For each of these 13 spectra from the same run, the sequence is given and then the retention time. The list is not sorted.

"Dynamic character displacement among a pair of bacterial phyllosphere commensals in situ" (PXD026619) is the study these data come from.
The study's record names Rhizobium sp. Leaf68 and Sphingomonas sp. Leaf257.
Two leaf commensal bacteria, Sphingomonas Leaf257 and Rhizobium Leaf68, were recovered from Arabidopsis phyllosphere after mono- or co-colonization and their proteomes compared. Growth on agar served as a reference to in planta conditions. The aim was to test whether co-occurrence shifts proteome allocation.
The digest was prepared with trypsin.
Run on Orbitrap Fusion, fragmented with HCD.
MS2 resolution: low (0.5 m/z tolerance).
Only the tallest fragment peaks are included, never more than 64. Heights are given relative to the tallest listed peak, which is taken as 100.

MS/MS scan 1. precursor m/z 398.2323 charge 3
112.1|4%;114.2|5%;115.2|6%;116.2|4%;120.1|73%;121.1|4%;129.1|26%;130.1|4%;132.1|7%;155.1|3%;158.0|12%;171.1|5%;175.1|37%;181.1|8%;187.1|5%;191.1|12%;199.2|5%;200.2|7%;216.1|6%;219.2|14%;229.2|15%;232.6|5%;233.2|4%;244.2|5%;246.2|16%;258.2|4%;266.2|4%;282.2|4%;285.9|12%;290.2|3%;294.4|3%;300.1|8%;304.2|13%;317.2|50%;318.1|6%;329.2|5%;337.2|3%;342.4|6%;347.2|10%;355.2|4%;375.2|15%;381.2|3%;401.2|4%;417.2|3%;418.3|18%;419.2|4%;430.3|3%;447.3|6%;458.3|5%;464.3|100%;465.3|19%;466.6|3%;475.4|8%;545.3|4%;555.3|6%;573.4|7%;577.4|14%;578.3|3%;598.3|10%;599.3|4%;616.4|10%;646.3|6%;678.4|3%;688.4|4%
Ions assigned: y1 at 175.1; y2 at 246.2; y3 at 317.2; y4 at 464.3; y5 at 577.4; y6 at 678.4; b2 at 200.2; b3 at 347.2; b4 at 418.3; b5^2 at 258.2; b6 at 616.4; y1-17 at 158.0; y2-17 at 229.2; y4-17 at 447.3; b3-18 at 329.2; b4-17 at 401.2; b6-18 at 598.3; imm. F at 120.1; b4 isotope at 419.2; y4 isotope at 465.3; y5 isotope at 578.3; b6-18 isotope at 599.3
Candidate: AKFAPTIFAAR (secure)
Eluted at 57.5 min

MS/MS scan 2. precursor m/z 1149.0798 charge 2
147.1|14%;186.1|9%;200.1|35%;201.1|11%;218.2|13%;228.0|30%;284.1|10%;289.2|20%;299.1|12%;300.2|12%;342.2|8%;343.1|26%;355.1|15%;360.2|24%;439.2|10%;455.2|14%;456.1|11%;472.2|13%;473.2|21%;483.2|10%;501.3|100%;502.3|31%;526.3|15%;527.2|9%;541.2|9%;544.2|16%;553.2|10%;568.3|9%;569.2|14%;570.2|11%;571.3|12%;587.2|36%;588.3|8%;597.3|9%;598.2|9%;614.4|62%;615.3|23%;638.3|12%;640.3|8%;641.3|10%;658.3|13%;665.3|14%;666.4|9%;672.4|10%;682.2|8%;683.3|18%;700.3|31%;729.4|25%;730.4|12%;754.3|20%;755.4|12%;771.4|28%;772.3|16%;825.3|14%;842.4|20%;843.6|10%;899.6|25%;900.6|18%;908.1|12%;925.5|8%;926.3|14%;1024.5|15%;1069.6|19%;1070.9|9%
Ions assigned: y1 at 147.1; y2 at 218.2; y3 at 289.2; y5 at 501.3; y6 at 614.4; y7 at 729.4; y9 at 899.6; y11 at 1069.6; b2 at 228.0; b3 at 343.1; b4 at 472.2; b5 at 587.2; b6 at 700.3; b7 at 771.4; y5-18 at 483.2; b4-17 at 455.2; b5-18 at 569.2; b6-18 at 682.2; b6-17 at 683.3; b7-17 at 754.3; b8-17 at 825.3; b9-18 at 925.5; b9-17 at 926.3; b10-18 at 1024.5; a2 at 200.1; a6 at 672.4; b8 or y8 at 842.4; y5 isotope at 502.3; b5 isotope at 588.3; y6 isotope at 615.3; y7 isotope at 730.4; b7-17 isotope at 755.4; b7 isotope at 772.3; y9 isotope at 900.6
Candidate: NIDEDLAATVADGLGLDLPDAAK (secure)
Eluted at 98.5 min

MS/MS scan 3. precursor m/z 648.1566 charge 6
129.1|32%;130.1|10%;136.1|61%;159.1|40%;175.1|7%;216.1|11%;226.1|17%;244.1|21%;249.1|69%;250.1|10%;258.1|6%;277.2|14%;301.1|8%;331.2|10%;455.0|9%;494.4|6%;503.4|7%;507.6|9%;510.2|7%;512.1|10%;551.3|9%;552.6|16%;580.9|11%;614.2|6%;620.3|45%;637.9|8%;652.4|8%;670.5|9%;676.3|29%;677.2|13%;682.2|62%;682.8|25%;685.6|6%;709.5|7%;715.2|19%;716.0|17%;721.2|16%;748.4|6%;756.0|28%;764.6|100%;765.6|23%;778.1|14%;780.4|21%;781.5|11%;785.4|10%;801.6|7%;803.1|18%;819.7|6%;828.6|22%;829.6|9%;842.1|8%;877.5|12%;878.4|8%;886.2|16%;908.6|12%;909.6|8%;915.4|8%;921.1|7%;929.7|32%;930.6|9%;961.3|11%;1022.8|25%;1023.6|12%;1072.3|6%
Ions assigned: y1 at 175.1; y3 at 331.2; y4 at 494.4; y5 at 551.3; y6 at 652.4; y8 at 780.4; y9 at 908.6; y9^2 at 455.0; y11^2 at 580.9; y12^2 at 637.9; y15^2 at 764.6; y16^2 at 828.6; y17^2 at 886.2; y18^2 at 929.7; y18^3 at 620.3; y19^2 at 1022.8; y19^3 at 682.2; y20^2 at 1072.3; y20^3 at 715.2; y23^3 at 801.6; b2 at 277.2; b6 at 676.3; b12^2 at 685.6; a2 at 249.1; b8-18 or y26^3 at 915.4; imm. Y at 136.1; imm. W at 159.1; b6 isotope at 677.2; y8 isotope at 781.5; y9 isotope at 909.6
Candidate: YINEGVAWAHLDIAGMVWSDKPGVNHDKGATGYGVR (secure)
Eluted at 91.6 min

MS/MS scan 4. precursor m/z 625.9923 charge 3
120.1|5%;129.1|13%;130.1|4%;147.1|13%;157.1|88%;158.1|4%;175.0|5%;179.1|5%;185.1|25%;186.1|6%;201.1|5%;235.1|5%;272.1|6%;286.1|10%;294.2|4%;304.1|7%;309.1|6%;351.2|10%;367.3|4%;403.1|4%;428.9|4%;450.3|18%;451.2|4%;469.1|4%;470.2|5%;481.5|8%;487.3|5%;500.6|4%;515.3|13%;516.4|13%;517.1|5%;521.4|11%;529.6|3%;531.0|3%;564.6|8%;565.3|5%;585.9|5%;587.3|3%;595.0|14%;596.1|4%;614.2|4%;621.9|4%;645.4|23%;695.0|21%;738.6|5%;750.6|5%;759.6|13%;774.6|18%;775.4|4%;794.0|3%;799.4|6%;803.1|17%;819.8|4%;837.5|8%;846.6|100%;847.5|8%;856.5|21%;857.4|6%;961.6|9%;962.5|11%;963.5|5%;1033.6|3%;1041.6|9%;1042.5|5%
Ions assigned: y1 at 147.1; y2 at 294.2; y3 at 351.2; y4 at 450.3; y5 at 565.3; y7 at 799.4; y8 at 856.5; y10 at 1041.6; y10^2 at 521.4; y11^2 at 595.0; y12^2 at 645.4; y13^2 at 695.0; y14^2 at 759.6; y15^2 at 803.1; y16^2 at 846.6; y16^3 at 564.6; b2 at 185.1; b3 at 272.1; b6 at 587.3; y1-18 at 129.1; y16-18^2 at 837.5; b5-18 at 470.2; a2 at 157.1; imm. F at 120.1; y4 isotope at 451.2; y8 isotope at 857.4; y10 isotope at 1042.5
Candidate: AISSEVTFGKGPHDVGFK (secure)
Eluted at 51.5 min

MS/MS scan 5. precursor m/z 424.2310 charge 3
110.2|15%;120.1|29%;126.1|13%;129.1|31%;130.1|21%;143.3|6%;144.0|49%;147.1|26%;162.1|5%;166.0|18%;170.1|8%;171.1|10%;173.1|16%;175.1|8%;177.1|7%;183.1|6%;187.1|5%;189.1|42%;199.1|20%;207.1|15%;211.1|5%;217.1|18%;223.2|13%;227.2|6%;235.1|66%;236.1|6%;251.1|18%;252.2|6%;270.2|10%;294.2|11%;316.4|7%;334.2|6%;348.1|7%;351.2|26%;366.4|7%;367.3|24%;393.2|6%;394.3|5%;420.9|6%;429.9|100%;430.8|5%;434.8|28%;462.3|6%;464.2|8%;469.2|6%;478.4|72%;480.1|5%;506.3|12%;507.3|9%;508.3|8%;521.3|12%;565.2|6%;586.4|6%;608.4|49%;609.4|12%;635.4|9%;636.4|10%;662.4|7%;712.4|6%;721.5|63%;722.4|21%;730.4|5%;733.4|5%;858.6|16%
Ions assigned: y1 at 147.1; y2 at 294.2; y3 at 351.2; y4 at 464.2; y5 at 521.3; y6 at 608.4; y7 at 721.5; y8 at 858.6; y8^2 at 429.9; y9^2 at 478.4; b2 at 217.1; b4^2 at 207.1; y1-18 at 129.1; y3-17 at 334.2; b2-18 at 199.1; a2 at 189.1; imm. F at 120.1; y6 isotope at 609.4; y7 isotope at 722.4
Candidate: DTVPHLSGIGFK (secure)
Eluted at 62.7 min

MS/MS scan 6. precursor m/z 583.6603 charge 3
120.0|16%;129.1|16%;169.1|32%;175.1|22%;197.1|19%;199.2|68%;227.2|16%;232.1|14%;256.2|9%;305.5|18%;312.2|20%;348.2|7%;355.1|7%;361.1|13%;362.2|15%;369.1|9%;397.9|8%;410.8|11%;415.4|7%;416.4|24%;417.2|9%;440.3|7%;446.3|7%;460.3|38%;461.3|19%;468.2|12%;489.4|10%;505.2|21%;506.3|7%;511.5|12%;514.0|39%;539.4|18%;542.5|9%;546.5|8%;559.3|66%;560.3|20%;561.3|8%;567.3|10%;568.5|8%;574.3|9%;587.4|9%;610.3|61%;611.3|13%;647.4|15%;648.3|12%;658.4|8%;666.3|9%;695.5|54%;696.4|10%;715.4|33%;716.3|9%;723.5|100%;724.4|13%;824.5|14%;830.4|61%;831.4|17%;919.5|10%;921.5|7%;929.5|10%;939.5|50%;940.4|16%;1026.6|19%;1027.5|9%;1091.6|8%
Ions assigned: y1 at 175.1; y2 at 232.1; y3 at 361.1; y4 at 460.3; y5 at 559.3; y6 at 658.4; y7 at 715.4; y8 at 830.4; y9 at 929.5; y10 at 1026.6; y10^2 at 514.0; b2 at 256.2; b2^2 at 129.1; b5 at 539.4; b6 at 610.3; b7 at 723.5; b7^2 at 362.2; b8^2 at 410.8; b9 at 919.5; b11 at 1091.6; b11^2 at 546.5; y5 isotope at 560.3; b6 isotope at 611.3; y7 isotope at 716.3; b7 isotope at 724.4; y8 isotope at 831.4; y10 isotope at 1027.5
Candidate: VRPGEAIPVDGVVVEGR (secure)
Eluted at 56.1 min

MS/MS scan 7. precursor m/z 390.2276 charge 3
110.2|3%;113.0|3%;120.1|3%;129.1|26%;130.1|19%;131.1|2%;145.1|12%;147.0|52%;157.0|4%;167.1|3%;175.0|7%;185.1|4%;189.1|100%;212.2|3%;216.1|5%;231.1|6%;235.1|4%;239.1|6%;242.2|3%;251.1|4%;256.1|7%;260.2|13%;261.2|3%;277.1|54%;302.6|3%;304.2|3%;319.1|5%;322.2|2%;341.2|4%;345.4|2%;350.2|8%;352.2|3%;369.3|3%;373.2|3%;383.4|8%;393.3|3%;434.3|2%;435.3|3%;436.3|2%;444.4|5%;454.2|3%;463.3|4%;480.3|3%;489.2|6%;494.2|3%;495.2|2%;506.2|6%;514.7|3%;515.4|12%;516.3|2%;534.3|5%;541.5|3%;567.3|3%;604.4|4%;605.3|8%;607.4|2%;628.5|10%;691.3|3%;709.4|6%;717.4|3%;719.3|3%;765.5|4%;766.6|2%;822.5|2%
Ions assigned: y2 at 260.2; y3 at 373.2; y4 at 444.4; y5 at 515.4; y6 at 628.5; y7 at 765.5; y7^2 at 383.4; b2 at 175.0; y1-18 at 129.1; y2-18 at 242.2; y1 or a2 at 147.0; y5 isotope at 516.3; y7 isotope at 766.6
Candidate: SSQTHIAAILK (secure)
Eluted at 38.5 min

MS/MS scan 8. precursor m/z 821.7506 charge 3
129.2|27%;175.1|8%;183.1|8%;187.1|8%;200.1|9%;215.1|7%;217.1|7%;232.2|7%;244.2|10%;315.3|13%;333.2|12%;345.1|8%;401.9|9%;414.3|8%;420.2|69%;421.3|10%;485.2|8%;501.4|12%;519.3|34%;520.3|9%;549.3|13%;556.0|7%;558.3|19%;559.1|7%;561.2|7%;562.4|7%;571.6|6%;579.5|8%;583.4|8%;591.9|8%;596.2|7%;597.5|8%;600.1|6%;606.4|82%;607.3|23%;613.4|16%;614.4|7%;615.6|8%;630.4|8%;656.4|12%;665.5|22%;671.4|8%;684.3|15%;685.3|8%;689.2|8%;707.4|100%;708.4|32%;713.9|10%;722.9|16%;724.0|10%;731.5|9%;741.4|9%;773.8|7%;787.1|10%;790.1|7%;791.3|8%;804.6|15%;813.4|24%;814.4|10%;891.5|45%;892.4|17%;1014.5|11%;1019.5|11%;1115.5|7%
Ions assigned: y1 at 175.1; y2 at 232.2; y3 at 333.2; y4 at 420.2; y5 at 519.3; y6 at 606.4; y7 at 707.4; y9 at 891.5; y10 at 1019.5; b4 at 414.3; b5 at 485.2; b6 at 613.4; b7 at 684.3; b8 at 741.4; b11 at 1014.5; b12 at 1115.5; b12^2 at 558.3; b14^2 at 665.5; b15^2 at 722.9; b16^2 at 787.1; y2-17 at 215.1; y3-18 at 315.3; b6-17 at 596.2; b12-18^2 at 549.3; b15-18^2 at 713.9; b17-18^2 at 813.4; a2 at 200.1; y5-18 or y10-18^2 at 501.4; b14-18^2 or a7 at 656.4; y4 isotope at 421.3; y5 isotope at 520.3; y6 isotope at 607.3; b6 isotope at 614.4; b7 isotope at 685.3; y7 isotope at 708.4; y9 isotope at 892.4
Candidate: KVADAQAGGTDTLTDQALTSVSTGR (secure)
Eluted at 55.6 min

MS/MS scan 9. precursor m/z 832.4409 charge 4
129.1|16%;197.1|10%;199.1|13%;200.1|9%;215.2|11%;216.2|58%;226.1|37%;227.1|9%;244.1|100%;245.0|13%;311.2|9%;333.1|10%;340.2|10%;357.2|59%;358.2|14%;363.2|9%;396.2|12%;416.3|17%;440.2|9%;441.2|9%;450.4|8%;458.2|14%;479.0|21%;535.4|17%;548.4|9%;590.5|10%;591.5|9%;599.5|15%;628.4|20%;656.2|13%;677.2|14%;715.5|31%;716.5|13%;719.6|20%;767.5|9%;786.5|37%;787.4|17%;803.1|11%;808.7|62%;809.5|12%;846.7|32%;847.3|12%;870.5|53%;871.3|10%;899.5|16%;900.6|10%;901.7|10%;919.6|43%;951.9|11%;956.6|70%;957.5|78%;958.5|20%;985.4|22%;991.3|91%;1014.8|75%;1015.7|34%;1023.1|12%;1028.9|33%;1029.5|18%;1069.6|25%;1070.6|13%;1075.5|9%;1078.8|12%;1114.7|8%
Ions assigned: y3 at 416.3; y5 at 628.4; y6 at 715.5; y7 at 786.5; y8 at 899.5; y8^2 at 450.4; y9 at 956.6; y9^2 at 479.0; y10 at 1069.6; y10^2 at 535.4; y11^2 at 599.5; y16^2 at 901.7; y18^2 at 1014.8; y19^2 at 1078.8; y22^3 at 808.7; y23^3 at 846.7; y24^3 at 870.5; y28^3 at 1028.9; b2 at 244.1; b3 at 357.2; b4 at 458.2; b2-18 at 226.1; b3-17 at 340.2; b4-18 at 440.2; a2 at 216.2; b3 isotope at 358.2; y6 isotope at 716.5; y7 isotope at 787.4; y8 isotope at 900.6; y10 isotope at 1070.6
Candidate: NELTNFANPVAKPETFDQIQIGIASPDKIR (secure)
Eluted at 90.2 min

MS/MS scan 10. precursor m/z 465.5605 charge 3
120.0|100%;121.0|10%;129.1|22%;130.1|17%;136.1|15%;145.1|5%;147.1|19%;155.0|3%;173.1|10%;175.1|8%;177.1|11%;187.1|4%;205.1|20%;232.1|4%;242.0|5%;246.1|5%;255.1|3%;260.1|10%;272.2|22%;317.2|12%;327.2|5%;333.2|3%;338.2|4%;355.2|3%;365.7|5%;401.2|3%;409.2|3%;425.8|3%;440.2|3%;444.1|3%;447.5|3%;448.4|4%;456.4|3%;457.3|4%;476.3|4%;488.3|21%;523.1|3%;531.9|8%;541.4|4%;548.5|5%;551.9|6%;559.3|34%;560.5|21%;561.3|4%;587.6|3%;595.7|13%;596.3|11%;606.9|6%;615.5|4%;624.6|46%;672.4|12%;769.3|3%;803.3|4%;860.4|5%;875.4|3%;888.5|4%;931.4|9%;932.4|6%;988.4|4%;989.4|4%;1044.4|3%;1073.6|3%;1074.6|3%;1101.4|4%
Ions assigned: y1 at 147.1; y2 at 260.1; y3 at 317.2; y8 at 888.5; y9^2 at 488.3; y10^2 at 531.9; y12^2 at 595.7; b2 at 205.1; b4 at 333.2; y1-18 at 129.1; b2-18 at 187.1; b12-18^2 at 559.3; a2 at 177.1; y13^2 or b13^2 at 624.6; imm. F at 120.0
Candidate: FGAGSSGERNDGIK (secure)
Eluted at 18.1 min

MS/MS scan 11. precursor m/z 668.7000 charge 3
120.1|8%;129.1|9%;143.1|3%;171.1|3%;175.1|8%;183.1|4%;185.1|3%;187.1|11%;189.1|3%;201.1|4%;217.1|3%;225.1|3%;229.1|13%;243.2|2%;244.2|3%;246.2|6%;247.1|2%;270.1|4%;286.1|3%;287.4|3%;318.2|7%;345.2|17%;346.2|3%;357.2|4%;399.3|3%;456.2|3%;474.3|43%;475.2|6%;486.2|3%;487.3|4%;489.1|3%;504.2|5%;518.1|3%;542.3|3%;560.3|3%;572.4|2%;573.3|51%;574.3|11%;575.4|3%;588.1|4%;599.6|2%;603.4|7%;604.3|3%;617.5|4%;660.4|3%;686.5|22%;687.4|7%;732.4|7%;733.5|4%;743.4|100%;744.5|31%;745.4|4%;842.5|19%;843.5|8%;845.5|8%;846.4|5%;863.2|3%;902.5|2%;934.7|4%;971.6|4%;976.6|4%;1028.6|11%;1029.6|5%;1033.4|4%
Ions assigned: y1 at 175.1; y2 at 246.2; y3 at 345.2; y4 at 474.3; y5 at 573.3; y6 at 686.5; y7 at 743.4; y8 at 842.5; y9 at 971.6; y10 at 1028.6; b2 at 229.1; b3 at 357.2; b4 at 504.2; b5 at 603.4; b6 at 732.4; b7 at 845.5; b8 at 976.6; b9 at 1033.4; a2 at 201.1; imm. F at 120.1; y4 isotope at 475.2; y5 isotope at 574.3; b5 isotope at 604.3; y6 isotope at 687.4; b6 isotope at 733.5; y7 isotope at 744.5; y8 isotope at 843.5; b7 isotope at 846.4; y10 isotope at 1029.6
Candidate: IDKFVELMGEVGLVEVAR (secure)
Eluted at 102.6 min

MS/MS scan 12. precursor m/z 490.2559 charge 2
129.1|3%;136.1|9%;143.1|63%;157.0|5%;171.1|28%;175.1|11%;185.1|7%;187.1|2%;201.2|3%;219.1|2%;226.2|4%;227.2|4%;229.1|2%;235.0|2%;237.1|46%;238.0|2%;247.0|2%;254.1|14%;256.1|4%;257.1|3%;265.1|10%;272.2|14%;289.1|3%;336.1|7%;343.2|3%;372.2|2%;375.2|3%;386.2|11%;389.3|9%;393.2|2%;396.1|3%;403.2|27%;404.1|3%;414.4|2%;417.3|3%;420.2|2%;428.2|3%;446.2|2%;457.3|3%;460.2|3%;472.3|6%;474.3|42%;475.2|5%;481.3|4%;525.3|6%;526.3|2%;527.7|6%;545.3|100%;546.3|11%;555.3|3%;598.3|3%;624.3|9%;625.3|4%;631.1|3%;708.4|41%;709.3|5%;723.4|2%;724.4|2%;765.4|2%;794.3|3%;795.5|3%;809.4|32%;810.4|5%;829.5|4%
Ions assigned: y1 at 175.1; y3 at 403.2; y4 at 474.3; y5 at 545.3; y6 at 708.4; y7 at 809.4; b2 at 171.1; b3 at 272.2; y2-17 at 289.1; y3-17 at 386.2; y4-17 at 457.3; b3-18 at 254.1; b4-18 at 417.3; a2 at 143.1; imm. Y at 136.1; y3 isotope at 404.1; y4 isotope at 475.2; y5 isotope at 546.3; y6 isotope at 709.3; y7 isotope at 810.4
Candidate: GITYAAPMR (secure)
Eluted at 39.5 min

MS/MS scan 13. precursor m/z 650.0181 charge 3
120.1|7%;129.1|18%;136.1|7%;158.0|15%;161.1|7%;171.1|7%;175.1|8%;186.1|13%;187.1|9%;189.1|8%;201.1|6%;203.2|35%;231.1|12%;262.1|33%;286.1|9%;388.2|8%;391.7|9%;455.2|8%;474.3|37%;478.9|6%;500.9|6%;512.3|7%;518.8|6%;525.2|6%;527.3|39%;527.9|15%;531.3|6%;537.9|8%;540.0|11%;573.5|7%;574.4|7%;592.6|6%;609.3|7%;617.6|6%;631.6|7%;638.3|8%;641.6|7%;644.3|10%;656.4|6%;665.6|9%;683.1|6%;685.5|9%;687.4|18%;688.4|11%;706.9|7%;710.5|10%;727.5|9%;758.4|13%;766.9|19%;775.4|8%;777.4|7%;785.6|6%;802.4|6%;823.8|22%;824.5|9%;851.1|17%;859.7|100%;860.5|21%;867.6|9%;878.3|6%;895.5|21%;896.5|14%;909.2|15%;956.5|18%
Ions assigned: y1 at 175.1; y3 at 388.2; y4 at 574.4; y7 at 802.4; y9 at 956.5; y9^2 at 478.9; y10^2 at 527.3; y13^2 at 710.5; y13^3 at 474.3; y14^2 at 766.9; y16^2 at 859.7; y17^2 at 909.2; b2 at 231.1; b6 at 685.5; b7^2 at 391.7; b8 at 895.5; a2 at 203.2; precursor-18^3 at 644.3; b8 isotope at 896.5
Candidate: MVANLRPLPPGNGGWVNR (secure)
Eluted at 63.5 min